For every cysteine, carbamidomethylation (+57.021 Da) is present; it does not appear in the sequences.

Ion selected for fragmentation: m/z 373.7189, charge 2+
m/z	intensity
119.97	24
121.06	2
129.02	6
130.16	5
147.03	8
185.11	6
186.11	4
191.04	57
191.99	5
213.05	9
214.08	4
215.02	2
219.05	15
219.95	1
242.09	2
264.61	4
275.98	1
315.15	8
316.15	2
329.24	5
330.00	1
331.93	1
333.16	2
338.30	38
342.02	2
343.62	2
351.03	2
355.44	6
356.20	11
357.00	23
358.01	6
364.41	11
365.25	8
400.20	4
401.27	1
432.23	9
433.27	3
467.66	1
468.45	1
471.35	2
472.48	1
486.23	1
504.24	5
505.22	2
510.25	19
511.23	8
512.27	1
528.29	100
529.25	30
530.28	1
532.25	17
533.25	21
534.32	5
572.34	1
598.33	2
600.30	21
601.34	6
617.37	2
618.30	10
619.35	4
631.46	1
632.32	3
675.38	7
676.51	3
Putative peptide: AFGRPAK
Reliability: 0.99
Mods: none
Calculated monoisotopic mass: 745.4235 Da
Precursor error: -0.3 ppm
Share of listed intensity explained: 57%
Backbone bonds with an ion: 5 of 6
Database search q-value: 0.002
From protein: Carbonic anhydrase/acetyltransferase-like protein (Isoleucine patch superfamily) (HNR31_000637, A0A7V9Z4P7)
Position in protein: 132-138
Neutral mass: 745.423 Da
Termini: one end was not made by the enzyme
Peak identities: immonium F at 119.97 | y1-H2O at 129.02 | y1 at 147.03 | a2 at 191.04 | b2 at 219.05 | y5++ at 264.61 | y3 at 315.15 | y6++ at 338.30 | b4 at 432.23 | b4 13C at 433.27 | y4 at 471.35 | y5-H2O at 510.25 | y5 at 528.29 | b6 at 600.30 | b6 13C at 601.34 | y6 at 675.38 | y6 13C at 676.51

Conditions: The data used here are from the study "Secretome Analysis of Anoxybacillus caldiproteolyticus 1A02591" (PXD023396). The biological material was derived from Thermaerobacillus caldiproteolyticus. Recorded for this sample: strain: 1A02591; material: culture supernatant (secretome); medium: casein medium (0.3% casein, 0.2% yeast extract, artificial seawater, pH 7.5); time: 12 h growth at 55°C; extract: TCA/acetone precipitated proteins, trypsin digest; genome: JAEILW000000000. Protease: trypsin. For these measurements the instrument was LTQ Orbitrap Elite and fragmentation was done by CID. The fragment scans are low resolution (about ±0.5 m/z).